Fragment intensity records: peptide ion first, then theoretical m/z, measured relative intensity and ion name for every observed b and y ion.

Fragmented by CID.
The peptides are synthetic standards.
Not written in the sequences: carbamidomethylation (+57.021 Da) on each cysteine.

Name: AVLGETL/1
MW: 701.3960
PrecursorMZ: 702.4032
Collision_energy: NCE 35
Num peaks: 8
233.150 5 y2
284.197 5 b3
341.218 5 b4
362.192 3 y3
419.214 7 y4
470.261 64 b5
532.298 86 y5
571.309 100 b6

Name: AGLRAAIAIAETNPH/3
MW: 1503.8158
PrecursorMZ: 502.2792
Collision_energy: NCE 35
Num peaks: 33
156.077 4 y1
235.148 4 b5^2
253.130 8 y2
299.135 2 y5^2
327.208 5 b7^2
334.654 26 y6^2
362.727 37 b8^2
367.172 21 y3
391.196 17 y7^2
398.251 15 b4
419.269 97 b9^2
426.714 11 y8^2
454.787 100 b10^2
468.220 48 y4
469.288 15 b5
483.256 3 y9^2
518.775 1 y10^2
519.309 34 b11^2
540.325 3 b6
569.833 35 b12^2
597.263 82 y5
626.854 12 b13^2
632.344 2 y12^2
653.409 18 b7
668.300 62 y6
675.380 3 b14^2
688.886 2 y13^2
717.397 2 y14^2
724.446 59 b8
781.384 8 y7
837.531 27 b9
852.421 2 y8
908.568 3 b10

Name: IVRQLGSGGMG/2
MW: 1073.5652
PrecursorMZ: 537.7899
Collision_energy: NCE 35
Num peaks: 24
207.080 7 y2
213.160 7 b2
264.101 3 y3
321.123 7 y4
334.216 1 b6^2
369.261 15 b3
377.732 1 b7^2
406.243 3 b8^2
408.155 10 y5
431.714 3 y9^2
434.754 28 b9^2
465.176 35 y6
481.248 6 y10^2
497.319 12 b4
500.274 100 b10^2
578.260 7 y7
610.404 54 b5
667.425 14 b6
706.319 12 y8
754.457 22 b7
811.478 14 b8
862.420 38 y9
868.500 39 b9
961.488 2 y10

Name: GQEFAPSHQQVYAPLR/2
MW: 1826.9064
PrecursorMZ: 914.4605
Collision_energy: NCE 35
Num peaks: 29
315.130 2 b3
385.256 11 y3
456.293 11 y4
462.198 1 b4
533.235 5 b5
556.304 7 y9^2
599.820 2 y10^2
619.356 19 y5
630.288 1 b6
648.346 24 y11^2
683.865 21 y12^2
718.425 10 y6
757.399 20 y13^2
821.920 7 y14^2
846.483 14 y7
854.379 8 b8
974.542 20 y8
982.438 7 b9
1110.496 6 b10
1111.601 12 y9
1198.633 7 y10
1209.565 12 b11
1295.686 100 y11
1366.723 13 y12
1372.628 10 b12
1443.665 15 b13
1513.791 2 y13
1642.834 1 y14
1653.802 3 b15

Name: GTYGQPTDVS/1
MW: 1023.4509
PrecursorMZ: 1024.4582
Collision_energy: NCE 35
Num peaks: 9
507.220 6 b5
518.246 64 y5
604.273 2 b6
646.304 2 y6
703.326 5 y7
705.320 4 b7
820.347 14 b8
866.389 11 y8
919.416 100 b9

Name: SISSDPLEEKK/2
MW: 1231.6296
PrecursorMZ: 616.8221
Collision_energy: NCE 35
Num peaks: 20
201.123 8 b2
275.208 4 y2
288.155 5 b3
372.219 5 y6^2
404.250 4 y3
429.732 3 y7^2
473.248 4 y8^2
490.214 33 b5
516.764 55 y9^2
533.293 2 y4
573.306 3 y10^2
646.377 1 y5
700.351 1 b7
743.430 100 y6
829.394 5 b8
858.457 6 y7
945.489 9 y8
958.436 6 b9
1032.521 43 y9
1086.531 3 b10

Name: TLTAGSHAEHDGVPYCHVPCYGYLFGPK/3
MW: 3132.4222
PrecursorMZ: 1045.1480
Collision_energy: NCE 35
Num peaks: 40
601.289 1 y10^2
638.799 2 b13^2
650.823 1 y11^2
668.336 1 b7
719.353 2 y12^2
724.403 1 y6
739.373 2 b8
768.857 2 b15^2
781.424 3 y7
799.368 3 y13^2
848.873 3 b16^2
868.416 4 b9
880.900 1 y14^2
917.402 32 b17^2
929.426 31 y15^2
944.488 3 y8
966.937 62 b18^2
1005.475 5 b10
1007.471 20 y17^2
1015.463 3 b19^2
1104.518 2 y9
1120.502 13 b11
1133.514 6 y19^2
1177.523 2 b12
1198.035 4 y20^2
1201.571 100 y10
1233.554 6 y21^2
1276.592 29 b13
1300.639 9 y11
1302.083 7 y22^2
1343.594 3 b24^2
1345.599 2 y23^2
1373.644 2 b14
1409.629 3 y25^2
1417.129 3 b25^2
1437.698 4 y12
1445.639 5 b26^2
1460.152 5 y26^2
1536.708 2 b15
1857.845 1 y15

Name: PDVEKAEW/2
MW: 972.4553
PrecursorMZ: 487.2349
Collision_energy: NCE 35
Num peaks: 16
205.097 52 y1
213.087 64 b2
285.150 2 b5^2
312.155 21 b3
320.669 2 b6^2
334.140 4 y2
385.190 20 b7^2
405.177 6 y3
441.198 24 b4
533.272 21 y4
569.293 11 b5
640.330 11 b6
662.314 46 y5
761.383 100 y6
769.373 71 b7
876.410 43 y7

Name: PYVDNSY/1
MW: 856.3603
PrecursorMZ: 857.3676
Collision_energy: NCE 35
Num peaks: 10
261.123 18 b2
269.113 2 y2
360.192 24 b3
383.156 2 y3
475.219 100 b4
498.183 8 y4
589.262 38 b5
597.251 20 y5
676.294 47 b6
760.315 4 y6

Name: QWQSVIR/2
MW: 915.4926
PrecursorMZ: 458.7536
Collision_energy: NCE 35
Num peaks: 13
175.119 35 y1
288.203 100 y2
301.685 15 y5^2
315.145 15 b2
387.271 28 y3
394.724 6 y6^2
443.204 13 b3
474.303 90 y4
530.236 4 b4
602.362 32 y5
629.304 2 b5
742.388 4 b6
788.441 6 y6

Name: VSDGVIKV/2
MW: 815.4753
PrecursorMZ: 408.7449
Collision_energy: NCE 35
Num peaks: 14
118.086 3 y1
187.108 37 b2
229.670 2 y4^2
246.181 22 y2
302.135 5 b3
315.695 3 y6^2
350.205 15 b7^2
359.265 32 y3
458.334 19 y4
515.355 16 y5
571.309 30 b6
630.382 100 y6
699.404 35 b7
717.414 48 y7